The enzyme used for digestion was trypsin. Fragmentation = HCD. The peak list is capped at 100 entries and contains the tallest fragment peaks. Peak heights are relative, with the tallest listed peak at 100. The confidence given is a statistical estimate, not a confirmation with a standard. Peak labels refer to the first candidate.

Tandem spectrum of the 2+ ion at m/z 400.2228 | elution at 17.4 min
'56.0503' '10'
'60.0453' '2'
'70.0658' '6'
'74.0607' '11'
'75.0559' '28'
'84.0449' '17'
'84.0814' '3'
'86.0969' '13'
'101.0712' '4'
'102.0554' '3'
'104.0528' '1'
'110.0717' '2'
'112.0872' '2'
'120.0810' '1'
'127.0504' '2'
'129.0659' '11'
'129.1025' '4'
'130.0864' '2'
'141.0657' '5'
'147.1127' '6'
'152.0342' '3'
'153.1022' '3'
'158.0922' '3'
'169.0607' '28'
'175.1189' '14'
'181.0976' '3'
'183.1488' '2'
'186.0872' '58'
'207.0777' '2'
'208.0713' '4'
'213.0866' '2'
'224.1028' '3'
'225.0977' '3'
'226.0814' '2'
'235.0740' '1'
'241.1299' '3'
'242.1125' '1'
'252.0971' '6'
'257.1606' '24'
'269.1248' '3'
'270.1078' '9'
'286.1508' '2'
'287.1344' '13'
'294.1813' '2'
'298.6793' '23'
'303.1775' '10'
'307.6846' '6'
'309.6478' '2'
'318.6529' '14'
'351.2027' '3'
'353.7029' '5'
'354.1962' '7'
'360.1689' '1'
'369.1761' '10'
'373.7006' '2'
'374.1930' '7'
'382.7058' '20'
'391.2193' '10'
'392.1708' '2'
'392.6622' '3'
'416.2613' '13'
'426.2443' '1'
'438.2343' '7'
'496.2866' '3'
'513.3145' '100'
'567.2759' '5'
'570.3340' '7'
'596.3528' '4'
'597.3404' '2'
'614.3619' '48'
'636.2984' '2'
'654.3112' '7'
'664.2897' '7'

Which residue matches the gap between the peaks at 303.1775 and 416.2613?
The two peaks differ by 113.0838; this matches leucine or isoleucine (L/I), residue mass 113.0841.

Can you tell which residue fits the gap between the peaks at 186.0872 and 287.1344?
It works out to 101.0472, which fits threonine (T) (residue mass 101.0477).

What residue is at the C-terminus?
R (arginine).

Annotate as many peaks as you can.
513.3145 [y4]; 186.0872 [b2]; 614.3619 [y5]; 169.0607 [b2-NH3]; 257.1606 [y4 2+]; 298.6793 [y5-H2O 2+]; 84.0449 [imm(Q-NH3)]; 175.1189 [y1]; 287.1344 [b3]; 416.2613 [y3]; 86.0969 [imm(L/I)]; 74.0607 [imm(T)]; 303.1775 [y2]; 391.2193 [parent-H2O 2+]; 270.1078 [b3-NH3]; 307.6846 [y5 2+]; 70.0658 [imm(P)]; 101.0712 [imm(Q)]; 596.3528 [y5-H2O]; 158.0922 [a2]; 496.2866 [y4-NH3]; 269.1248 [b3-H2O]; 286.1508 [y2-NH3]; 112.0872 [imm(R-NH3)]; 597.3404 [y5-NH3]

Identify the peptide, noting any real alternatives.
* GQTPIQR, probability 99%

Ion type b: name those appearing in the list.
b2 and b3.